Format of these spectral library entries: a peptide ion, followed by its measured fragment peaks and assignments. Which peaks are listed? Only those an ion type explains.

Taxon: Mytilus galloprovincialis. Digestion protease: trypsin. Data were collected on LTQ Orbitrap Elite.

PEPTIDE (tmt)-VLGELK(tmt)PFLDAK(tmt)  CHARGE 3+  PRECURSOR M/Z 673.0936
[
> 230.17 100 cleaved tag;
> 300.16 4 internal-LGE;
> 301.24 23 a1;
> 329.24 24 b1;
> 376.28 10 y1;
> 442.32 9 b2;
> 447.31 29 y2;
> 473.24 3 internal-PFLD;
> 499.34 8 b3;
> 562.34 11 y3;
> 600.39 9 a4;
> 628.39 25 b4;
> 657.41 3 y4-H2O;
> 675.42 8 y4;
> 713.48 4 a5;
> 741.47 10 b5;
> 788.48 2 y10++;
> 822.49 5 y5;
> 919.54 42 y6;
> 1070.73 7 a6;
> 1098.73 14 b6;
> 1276.80 3 y7;
> 1314.85 6 a8;
> 1342.85 3 b8;
> 1570.96 9 b10;
> 1689.03 5 y11
]
Reliability: 99%